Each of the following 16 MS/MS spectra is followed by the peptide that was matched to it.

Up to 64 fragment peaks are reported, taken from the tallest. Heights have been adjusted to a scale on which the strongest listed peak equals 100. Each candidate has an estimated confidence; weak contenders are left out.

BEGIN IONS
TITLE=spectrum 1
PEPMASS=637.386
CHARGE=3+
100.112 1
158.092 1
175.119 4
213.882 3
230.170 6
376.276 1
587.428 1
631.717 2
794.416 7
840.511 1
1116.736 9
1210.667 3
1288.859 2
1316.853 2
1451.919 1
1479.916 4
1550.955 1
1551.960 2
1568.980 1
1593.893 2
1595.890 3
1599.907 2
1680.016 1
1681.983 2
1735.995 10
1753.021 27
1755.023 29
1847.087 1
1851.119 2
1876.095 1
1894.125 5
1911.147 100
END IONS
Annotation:
- 158.092: y1-17
- 175.119: y1
- 230.170: intact tag
- 587.428: b1
- 631.717: precursor-17(3+)
- 794.416: y7
- 1116.736: b4
- 1288.859: a6
- 1316.853: b6
- 1451.919: a7
- 1479.916: b7
- 1550.955: b8
- 1551.960: b8 M+1
Ranking:
- (+229.16)-K(+229.16)GK(+229.16)DSLYAQGR | good
Modified residues: a TMT 6/10/11-plex tag on the N-terminus, a TMT 6/10/11-plex tag on K1 and a TMT 6/10/11-plex tag on K3
Explained intensity: 17%
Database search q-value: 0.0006

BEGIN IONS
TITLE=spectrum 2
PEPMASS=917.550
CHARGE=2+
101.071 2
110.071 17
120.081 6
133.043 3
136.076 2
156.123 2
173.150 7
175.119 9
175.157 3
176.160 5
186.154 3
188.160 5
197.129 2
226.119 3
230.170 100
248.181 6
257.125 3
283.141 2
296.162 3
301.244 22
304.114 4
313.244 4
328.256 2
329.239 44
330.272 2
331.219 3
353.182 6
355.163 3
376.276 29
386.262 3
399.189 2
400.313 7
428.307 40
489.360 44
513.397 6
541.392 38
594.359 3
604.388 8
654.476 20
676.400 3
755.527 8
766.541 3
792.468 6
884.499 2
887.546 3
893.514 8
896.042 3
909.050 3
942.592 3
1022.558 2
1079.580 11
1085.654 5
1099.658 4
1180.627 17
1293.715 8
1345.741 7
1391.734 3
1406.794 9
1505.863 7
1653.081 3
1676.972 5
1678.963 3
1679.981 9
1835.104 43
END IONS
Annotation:
- 230.170: intact tag
- 301.244: a1
- 304.114: STD internal
- 329.239: b1
- 376.276: y1
- 400.313: a2
- 428.307: b2
- 489.360: y2
- 513.397: a3
- 541.392: b3
- 604.388: y3
- 654.476: b4
- 755.527: b5
- 792.468: y5
- 893.514: y6
- 1022.558: y7
- 1079.580: y8
- 1180.627: y9
- 1293.715: y10
- 1345.741: b11
- 1406.794: y11
- 1505.863: y12
Ranking:
- (+229.16)-VVLLTGETSTDLK(+229.16) | firm
Modified residues: a TMT 6/10/11-plex tag on the N-terminus and a TMT 6/10/11-plex tag on K13
Explained intensity: 68%
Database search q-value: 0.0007

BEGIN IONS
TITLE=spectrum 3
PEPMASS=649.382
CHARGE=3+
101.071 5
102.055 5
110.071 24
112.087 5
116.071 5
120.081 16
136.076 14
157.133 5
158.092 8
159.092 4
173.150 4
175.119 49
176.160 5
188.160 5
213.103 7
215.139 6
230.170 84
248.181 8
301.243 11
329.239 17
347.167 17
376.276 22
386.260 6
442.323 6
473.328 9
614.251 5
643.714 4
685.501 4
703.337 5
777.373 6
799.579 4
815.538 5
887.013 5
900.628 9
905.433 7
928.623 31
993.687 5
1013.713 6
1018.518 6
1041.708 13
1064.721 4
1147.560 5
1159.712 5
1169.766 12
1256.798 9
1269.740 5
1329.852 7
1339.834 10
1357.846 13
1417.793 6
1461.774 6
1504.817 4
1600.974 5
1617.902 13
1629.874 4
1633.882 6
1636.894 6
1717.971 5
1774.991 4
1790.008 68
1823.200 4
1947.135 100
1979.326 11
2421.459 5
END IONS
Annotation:
- 101.071: Q immonium
- 102.055: E immonium
- 112.087: R-17 immonium
- 158.092: y1-17
- 175.119: y1
- 230.170: intact tag
- 301.243: a1
- 329.239: b1
- 347.167: y3
- 442.323: b2
- 777.373: y7
- 799.579: b3
- 900.628: a4
- 905.433: y8
- 928.623: b4
- 1013.713: a5
- 1018.518: y9
- 1041.708: b5
- 1147.560: y10
- 1169.766: b6
- 1256.798: b7
- 1329.852: a8
- 1339.834: b8-18
- 1357.846: b8
- 1504.817: y11
- 1617.902: y12
Ranking:
- (+229.16)-VLK(+229.16)EIQSTLEGDR | firm
Modified residues: a TMT 6/10/11-plex tag on the N-terminus and a TMT 6/10/11-plex tag on K3
Explained intensity: 46%
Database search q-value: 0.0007

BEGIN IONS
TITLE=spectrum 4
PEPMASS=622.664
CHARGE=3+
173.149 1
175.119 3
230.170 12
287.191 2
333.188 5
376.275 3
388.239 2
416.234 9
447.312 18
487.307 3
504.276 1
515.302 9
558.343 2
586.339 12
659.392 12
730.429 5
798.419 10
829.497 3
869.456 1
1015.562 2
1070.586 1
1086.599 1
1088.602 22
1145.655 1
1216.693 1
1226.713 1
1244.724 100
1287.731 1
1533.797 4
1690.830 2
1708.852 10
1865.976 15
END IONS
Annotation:
- 175.119: y1
- 230.170: intact tag
- 333.188: y3
- 1145.655: b6
- 1216.693: b7
- 1287.731: b8
- 1533.797: b10
- 1865.976: precursor
Ranking:
- (+229.16)-ATEQEK(+229.16)AAMDSAR | good
Modified residues: a TMT 6/10/11-plex tag on the N-terminus and a TMT 6/10/11-plex tag on K6
Explained intensity: 15%
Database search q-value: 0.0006

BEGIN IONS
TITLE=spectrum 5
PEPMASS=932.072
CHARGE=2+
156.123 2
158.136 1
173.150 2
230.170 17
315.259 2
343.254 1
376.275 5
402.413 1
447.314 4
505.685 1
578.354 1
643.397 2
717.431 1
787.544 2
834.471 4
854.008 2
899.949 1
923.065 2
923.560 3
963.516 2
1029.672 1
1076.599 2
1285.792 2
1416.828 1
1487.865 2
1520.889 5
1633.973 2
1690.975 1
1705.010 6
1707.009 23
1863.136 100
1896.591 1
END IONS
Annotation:
- 230.170: intact tag
- 315.259: a1
- 343.254: b1
- 376.275: y1
- 447.314: y2
- 578.354: y3
- 643.397: b7(2+)
- 717.431: y8(2+)
- 787.544: b3
- 834.471: y5
- 923.065: precursor-18(2+)
- 923.560: precursor-17(2+)
- 963.516: y6
- 1029.672: b5
- 1076.599: y7
- 1285.792: b7
- 1416.828: b8
- 1487.865: b9
- 1520.889: y9
- 1863.136: precursor
Ranking:
- (+229.16)-ISK(+229.16)LEQQMAK(+229.16) | firm
Modified residues: a TMT 6/10/11-plex tag on the N-terminus, a TMT 6/10/11-plex tag on K3 and a TMT 6/10/11-plex tag on K10
Explained intensity: 79%
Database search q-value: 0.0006

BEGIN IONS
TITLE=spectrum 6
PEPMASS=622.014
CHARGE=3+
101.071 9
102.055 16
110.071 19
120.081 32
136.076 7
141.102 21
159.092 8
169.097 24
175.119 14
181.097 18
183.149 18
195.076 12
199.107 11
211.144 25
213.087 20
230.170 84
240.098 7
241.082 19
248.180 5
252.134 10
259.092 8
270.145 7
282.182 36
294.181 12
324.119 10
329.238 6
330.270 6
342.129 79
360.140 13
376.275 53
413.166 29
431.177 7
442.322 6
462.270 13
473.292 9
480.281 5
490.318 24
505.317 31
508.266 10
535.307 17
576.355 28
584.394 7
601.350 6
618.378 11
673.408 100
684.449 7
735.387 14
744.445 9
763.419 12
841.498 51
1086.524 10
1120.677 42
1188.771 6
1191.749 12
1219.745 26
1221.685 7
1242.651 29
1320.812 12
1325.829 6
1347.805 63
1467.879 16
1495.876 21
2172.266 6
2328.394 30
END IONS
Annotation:
- 102.055: a1
- 230.170: intact tag
- 241.082: b2-18
- 252.134: TAP-18 internal
- 259.092: b2
- 270.145: TAP internal
- 282.182: APL internal
- 342.129: b3-18
- 360.140: b3
- 376.275: y1
- 413.166: b4-18
- 431.177: b4
- 480.281: PLAPT internal
- 505.317: y2
- 576.355: y3
- 673.408: y4
- 744.445: y5
- 841.498: y6
Ranking:
- (+42.01)-SETAPLAPTIPAPAEK(+229.16) | firm
Modified residues: acetylation on the N-terminus and a TMT 6/10/11-plex tag on K16
Explained intensity: 46%
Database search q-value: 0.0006

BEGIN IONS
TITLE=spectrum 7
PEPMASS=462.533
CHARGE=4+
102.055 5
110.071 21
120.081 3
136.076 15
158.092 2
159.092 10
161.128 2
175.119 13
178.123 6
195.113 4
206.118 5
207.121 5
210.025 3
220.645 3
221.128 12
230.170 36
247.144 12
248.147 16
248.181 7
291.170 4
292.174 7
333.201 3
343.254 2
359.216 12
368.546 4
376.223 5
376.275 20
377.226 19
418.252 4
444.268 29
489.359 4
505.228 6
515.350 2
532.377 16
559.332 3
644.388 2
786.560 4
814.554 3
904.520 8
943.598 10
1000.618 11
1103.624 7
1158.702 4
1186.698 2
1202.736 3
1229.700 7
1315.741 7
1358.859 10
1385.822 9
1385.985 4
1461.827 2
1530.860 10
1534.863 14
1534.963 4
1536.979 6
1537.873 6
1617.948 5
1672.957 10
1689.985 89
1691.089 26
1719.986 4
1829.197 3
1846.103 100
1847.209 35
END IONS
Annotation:
- 102.055: E immonium
- 158.092: y1-17
- 159.092: W immonium
- 175.119: y1
- 230.170: intact tag
- 515.350: y2-17
- 532.377: y2
- 644.388: y3-17
- 786.560: a4
- 814.554: b4
- 904.520: y5
- 943.598: b5
- 1000.618: b6
- 1158.702: a7
- 1186.698: b7
- 1315.741: b8
Ranking:
- (+229.16)-GK(+229.16)GLEGWEK(+229.16)R | good
Modified residues: a TMT 6/10/11-plex tag on the N-terminus, a TMT 6/10/11-plex tag on K2 and a TMT 6/10/11-plex tag on K9
Explained intensity: 19%
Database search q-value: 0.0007

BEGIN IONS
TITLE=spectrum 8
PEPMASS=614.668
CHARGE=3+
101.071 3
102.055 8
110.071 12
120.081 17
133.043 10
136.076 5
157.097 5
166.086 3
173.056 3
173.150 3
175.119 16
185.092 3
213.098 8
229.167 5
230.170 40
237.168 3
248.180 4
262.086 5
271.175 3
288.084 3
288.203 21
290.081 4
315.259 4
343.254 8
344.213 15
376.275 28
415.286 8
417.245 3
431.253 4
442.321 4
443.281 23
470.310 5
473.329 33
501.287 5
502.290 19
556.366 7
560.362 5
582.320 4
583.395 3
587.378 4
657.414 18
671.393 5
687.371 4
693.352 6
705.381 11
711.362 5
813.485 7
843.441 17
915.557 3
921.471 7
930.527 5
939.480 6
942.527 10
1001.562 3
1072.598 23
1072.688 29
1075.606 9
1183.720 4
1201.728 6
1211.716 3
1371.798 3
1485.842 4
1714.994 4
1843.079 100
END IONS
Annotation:
- 120.081: F immonium
- 230.170: intact tag
- 237.168: y2(2+)
- 315.259: a1
- 343.254: b1
- 376.275: y1
- 473.329: y2
- 560.362: y3
- 657.414: y4
- 687.371: b4-18
- 705.381: b4
- 921.471: b6-18
- 939.480: b6
Ranking:
- (+229.16)-IM(+15.99)NTFSVM(+15.99)PSPK(+229.16) | firm
Modified residues: a TMT 6/10/11-plex tag on the N-terminus, oxidation on M2, oxidation on M8 and a TMT 6/10/11-plex tag on K12
Explained intensity: 28%
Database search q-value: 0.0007

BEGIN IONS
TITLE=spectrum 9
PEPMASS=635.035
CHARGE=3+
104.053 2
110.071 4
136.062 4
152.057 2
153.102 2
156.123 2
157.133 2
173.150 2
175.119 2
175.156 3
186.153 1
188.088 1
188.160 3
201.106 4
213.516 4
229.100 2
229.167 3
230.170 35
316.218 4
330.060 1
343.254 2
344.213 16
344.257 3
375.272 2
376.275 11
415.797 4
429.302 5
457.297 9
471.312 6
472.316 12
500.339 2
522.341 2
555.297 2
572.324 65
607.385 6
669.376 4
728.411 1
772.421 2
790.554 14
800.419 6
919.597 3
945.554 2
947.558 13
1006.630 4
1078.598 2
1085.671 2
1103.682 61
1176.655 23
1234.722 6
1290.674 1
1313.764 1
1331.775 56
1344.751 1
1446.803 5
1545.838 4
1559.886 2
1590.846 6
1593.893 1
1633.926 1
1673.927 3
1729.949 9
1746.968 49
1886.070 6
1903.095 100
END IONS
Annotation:
- 104.053: M immonium
- 201.106: PM-28 internal
- 229.100: PM internal
- 230.170: intact tag
- 316.218: a1
- 344.213: b1
- 376.275: y1
- 429.302: a2
- 457.297: b2
- 555.297: b3-17
- 572.324: b3
- 669.376: b4
- 728.411: PSEGK(+229.16) internal
- 772.421: a5
- 790.554: y3
- 800.419: b5
- 919.597: y4
- 1006.630: y5
- 1085.671: y6-18
- 1103.682: y6
- 1234.722: y7
- 1313.764: y8-18
- 1331.775: y8
- 1446.803: y9
- 1559.886: y10
- 1903.095: precursor
Ranking:
- (+229.16)-NLDPMPSEGK(+229.16)K(+229.16) | firm
Modified residues: a TMT 6/10/11-plex tag on the N-terminus, a TMT 6/10/11-plex tag on K10 and a TMT 6/10/11-plex tag on K11
Explained intensity: 68%
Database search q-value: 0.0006

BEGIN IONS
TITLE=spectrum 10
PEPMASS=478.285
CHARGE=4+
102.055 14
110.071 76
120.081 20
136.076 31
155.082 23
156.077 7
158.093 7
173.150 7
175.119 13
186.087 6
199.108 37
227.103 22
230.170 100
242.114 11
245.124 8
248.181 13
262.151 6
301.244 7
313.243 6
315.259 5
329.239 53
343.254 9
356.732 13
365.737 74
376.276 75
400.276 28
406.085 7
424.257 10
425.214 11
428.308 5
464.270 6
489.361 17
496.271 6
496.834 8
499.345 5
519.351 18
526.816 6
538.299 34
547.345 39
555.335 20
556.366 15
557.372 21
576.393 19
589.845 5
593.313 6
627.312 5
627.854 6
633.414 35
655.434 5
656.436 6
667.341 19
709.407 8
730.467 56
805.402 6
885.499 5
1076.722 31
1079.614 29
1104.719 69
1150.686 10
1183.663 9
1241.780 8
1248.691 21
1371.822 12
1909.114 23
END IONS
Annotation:
- 102.055: E immonium
- 120.081: F immonium
- 230.170: intact tag
- 376.276: y1
- 464.270: b2
- 489.361: y2
- 589.845: b6(2+)
- 593.313: b3
- 1079.614: b5
Ranking:
- (+229.16)-SFEEK(+229.16)VENLK(+229.16) | good
Modified residues: a TMT 6/10/11-plex tag on the N-terminus, a TMT 6/10/11-plex tag on K5 and a TMT 6/10/11-plex tag on K10
Explained intensity: 21%
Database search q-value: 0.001

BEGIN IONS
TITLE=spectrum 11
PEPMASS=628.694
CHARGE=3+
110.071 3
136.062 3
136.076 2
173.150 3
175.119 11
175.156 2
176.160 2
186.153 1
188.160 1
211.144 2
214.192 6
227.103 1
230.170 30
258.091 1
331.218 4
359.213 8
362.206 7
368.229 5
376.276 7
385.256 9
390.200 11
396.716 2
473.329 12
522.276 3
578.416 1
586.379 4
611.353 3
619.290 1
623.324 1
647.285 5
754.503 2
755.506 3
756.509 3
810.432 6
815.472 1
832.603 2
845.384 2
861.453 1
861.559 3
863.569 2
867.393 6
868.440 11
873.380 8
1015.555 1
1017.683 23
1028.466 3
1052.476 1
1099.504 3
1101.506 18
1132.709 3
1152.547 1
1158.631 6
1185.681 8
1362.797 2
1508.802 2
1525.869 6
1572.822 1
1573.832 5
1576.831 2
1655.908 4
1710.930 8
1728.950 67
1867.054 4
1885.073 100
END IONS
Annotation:
- 136.076: Y immonium
- 230.170: intact tag
- 331.218: a1
- 359.213: b1
- 376.276: y1
- 522.276: b2
- 623.324: b3
- 832.603: y3
- 867.393: b5
- 1017.683: y5
- 1052.476: b7
- 1132.709: y6
- 1362.797: y8
- 1508.802: b9
- 1525.869: y9
Ranking:
- (+229.16)-EYTEDGQVK(+229.16)K(+229.16) | good
Modified residues: a TMT 6/10/11-plex tag on the N-terminus, a TMT 6/10/11-plex tag on K9 and a TMT 6/10/11-plex tag on K10
Explained intensity: 21%
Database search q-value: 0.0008

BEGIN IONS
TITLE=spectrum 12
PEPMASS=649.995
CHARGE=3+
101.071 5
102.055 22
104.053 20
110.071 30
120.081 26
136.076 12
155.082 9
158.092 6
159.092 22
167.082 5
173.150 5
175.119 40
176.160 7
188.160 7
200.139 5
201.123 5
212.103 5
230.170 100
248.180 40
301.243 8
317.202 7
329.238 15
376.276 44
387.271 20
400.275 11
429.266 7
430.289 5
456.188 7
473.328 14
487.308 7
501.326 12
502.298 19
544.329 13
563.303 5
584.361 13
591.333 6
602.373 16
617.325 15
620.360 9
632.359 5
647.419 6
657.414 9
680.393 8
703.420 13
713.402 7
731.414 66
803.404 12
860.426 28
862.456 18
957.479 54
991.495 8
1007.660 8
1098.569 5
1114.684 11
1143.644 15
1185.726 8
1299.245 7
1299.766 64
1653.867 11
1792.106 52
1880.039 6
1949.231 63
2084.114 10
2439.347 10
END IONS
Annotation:
- 102.055: E immonium
- 104.053: M immonium
- 158.092: y1-17
- 159.092: W immonium
- 175.119: y1
- 230.170: intact tag
- 301.243: a1
- 329.238: b1
- 387.271: y3
- 400.275: b2
- 456.188: PGWD internal
- 473.328: a3
- 501.326: b3
- 502.298: y4
- 584.361: b4-18
- 602.373: b4
- 617.325: y5
- 703.420: a5
- 713.402: b5-18
- 731.414: b5
- 803.404: y6
- 860.426: y7
- 862.456: b6
- 957.479: y8
- 991.495: b7
Ranking:
- (+229.16)-VATTEMEPGWDDLVR | firm
Modified residues: a TMT 6/10/11-plex tag on the N-terminus
Explained intensity: 50%
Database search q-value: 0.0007

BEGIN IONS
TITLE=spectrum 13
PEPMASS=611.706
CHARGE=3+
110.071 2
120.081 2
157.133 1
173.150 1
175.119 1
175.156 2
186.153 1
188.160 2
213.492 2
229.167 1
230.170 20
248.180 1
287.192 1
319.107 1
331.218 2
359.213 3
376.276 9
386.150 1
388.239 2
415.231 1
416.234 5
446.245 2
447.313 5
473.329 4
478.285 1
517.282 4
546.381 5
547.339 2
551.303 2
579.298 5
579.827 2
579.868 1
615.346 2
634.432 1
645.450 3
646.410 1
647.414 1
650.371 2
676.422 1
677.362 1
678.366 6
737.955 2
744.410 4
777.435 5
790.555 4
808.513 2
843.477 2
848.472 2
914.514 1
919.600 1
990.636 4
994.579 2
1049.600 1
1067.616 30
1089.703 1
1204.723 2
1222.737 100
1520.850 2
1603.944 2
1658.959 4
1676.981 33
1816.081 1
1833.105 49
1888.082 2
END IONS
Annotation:
- 230.170: intact tag
- 331.218: a1
- 359.213: b1
- 376.276: y1
- 446.245: b2
- 517.282: b3
- 737.955: y10(2+)
- 744.410: b5
- 790.555: y3
- 843.477: b6
- 914.514: b7
- 919.600: y4
- 990.636: y5
- 1089.703: y6
- 1833.105: precursor
Ranking:
- (+229.16)-ESAINVAEGK(+229.16)K(+229.16) | good
Modified residues: a TMT 6/10/11-plex tag on the N-terminus, a TMT 6/10/11-plex tag on K10 and a TMT 6/10/11-plex tag on K11
Explained intensity: 29%
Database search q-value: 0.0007

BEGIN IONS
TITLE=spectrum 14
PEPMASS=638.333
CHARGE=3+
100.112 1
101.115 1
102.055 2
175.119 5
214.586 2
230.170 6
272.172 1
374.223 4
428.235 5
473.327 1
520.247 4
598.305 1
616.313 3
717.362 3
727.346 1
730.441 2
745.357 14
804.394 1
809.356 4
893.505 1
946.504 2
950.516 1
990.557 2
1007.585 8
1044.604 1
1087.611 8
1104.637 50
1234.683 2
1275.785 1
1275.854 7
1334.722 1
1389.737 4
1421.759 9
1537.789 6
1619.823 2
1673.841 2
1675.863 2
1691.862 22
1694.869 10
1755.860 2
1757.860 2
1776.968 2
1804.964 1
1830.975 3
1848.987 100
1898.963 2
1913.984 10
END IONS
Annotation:
- 102.055: E immonium
- 175.119: y1
- 230.170: intact tag
- 428.235: b2-64
- 616.313: b4-64
- 730.441: y4-17
- 745.357: b5-64
- 809.356: b5
- 893.505: y5-17
- 990.557: y6-17
- 1007.585: y6
- 1087.611: y7-17
- 1104.637: y7
- 1334.722: y9
- 1421.759: y10
Ranking:
- (+229.16)-M(+15.99)DSTEPPYSQK(+229.16)R | good
Modified residues: a TMT 6/10/11-plex tag on the N-terminus, oxidation on M1 and a TMT 6/10/11-plex tag on K11
Explained intensity: 36%
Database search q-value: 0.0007

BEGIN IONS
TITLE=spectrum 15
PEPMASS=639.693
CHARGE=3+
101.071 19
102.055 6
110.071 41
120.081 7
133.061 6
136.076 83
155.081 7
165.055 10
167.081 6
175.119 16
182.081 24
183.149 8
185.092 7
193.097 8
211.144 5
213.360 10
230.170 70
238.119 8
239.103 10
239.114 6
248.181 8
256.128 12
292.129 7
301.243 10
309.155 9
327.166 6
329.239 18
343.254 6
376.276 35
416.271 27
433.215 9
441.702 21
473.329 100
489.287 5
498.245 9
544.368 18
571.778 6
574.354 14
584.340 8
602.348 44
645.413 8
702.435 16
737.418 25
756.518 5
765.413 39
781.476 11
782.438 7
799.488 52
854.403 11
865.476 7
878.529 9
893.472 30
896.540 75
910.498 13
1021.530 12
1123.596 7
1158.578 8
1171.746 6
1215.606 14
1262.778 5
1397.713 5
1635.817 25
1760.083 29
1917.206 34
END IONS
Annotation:
- 101.071: Q immonium
- 136.076: Y immonium
- 155.081: PG internal
- 230.170: intact tag
- 238.119: PGT-18 internal
- 256.128: PGT internal
- 292.129: YQ internal
- 301.243: a1
- 327.166: PGTA internal
- 329.239: b1
- 376.276: y1
- 416.271: b2
- 473.329: y2
- 544.368: y3
- 574.354: a3
- 584.340: b3-18
- 602.348: b3
- 645.413: y4
- 702.435: y5
- 737.418: a4
- 765.413: b4
- 781.476: y6-18
- 799.488: y6
- 865.476: a5
- 878.529: y7-18
- 893.472: b5
- 896.540: y7
- 1021.530: b6
Ranking:
- (+229.16)-VSWYQQPPGTAPK(+229.16) | firm
Modified residues: a TMT 6/10/11-plex tag on the N-terminus and a TMT 6/10/11-plex tag on K13
Explained intensity: 65%
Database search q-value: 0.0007

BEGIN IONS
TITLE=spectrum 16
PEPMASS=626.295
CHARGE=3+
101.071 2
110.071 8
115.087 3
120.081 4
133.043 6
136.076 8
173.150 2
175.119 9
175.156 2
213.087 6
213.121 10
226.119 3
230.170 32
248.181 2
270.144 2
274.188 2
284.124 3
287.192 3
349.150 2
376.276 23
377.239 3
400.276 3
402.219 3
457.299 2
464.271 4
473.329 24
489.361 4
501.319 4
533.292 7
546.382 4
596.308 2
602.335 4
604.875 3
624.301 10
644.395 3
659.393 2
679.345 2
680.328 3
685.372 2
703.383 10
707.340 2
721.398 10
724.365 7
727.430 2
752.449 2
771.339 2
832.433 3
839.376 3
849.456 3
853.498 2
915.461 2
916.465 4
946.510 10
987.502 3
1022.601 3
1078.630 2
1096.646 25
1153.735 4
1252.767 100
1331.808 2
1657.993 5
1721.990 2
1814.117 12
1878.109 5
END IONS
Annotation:
- 101.071: Q immonium
- 120.081: F immonium
- 133.043: C(cam) immonium
- 136.076: Y immonium
- 175.119: y1
- 230.170: intact tag
- 274.188: y2
- 377.239: b1
- 464.271: b2
- 501.319: y4
- 596.308: a3
- 624.301: b3
- 707.340: b4-64
- 721.398: y6
- 771.339: b4
- 832.433: y7-17
- 849.456: y7
- 946.510: y8
Ranking:
- (+229.16)-FSC(+57.02)M(+15.99)C(+57.02)PQGYQVVR | firm
Modified residues: a TMT 6/10/11-plex tag on the N-terminus, carbamidomethylation on C3, oxidation on M4 and carbamidomethylation on C5
Explained intensity: 26%
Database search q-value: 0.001

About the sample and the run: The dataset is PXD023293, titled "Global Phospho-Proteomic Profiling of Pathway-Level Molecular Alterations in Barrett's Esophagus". Taxon: Homo sapiens. The proteins were cleaved with trypsin. Instrument | Q Exactive HF-X. The peak lists were processed by MaxQuant, which moves fragments of known charge to their 1+ m/z.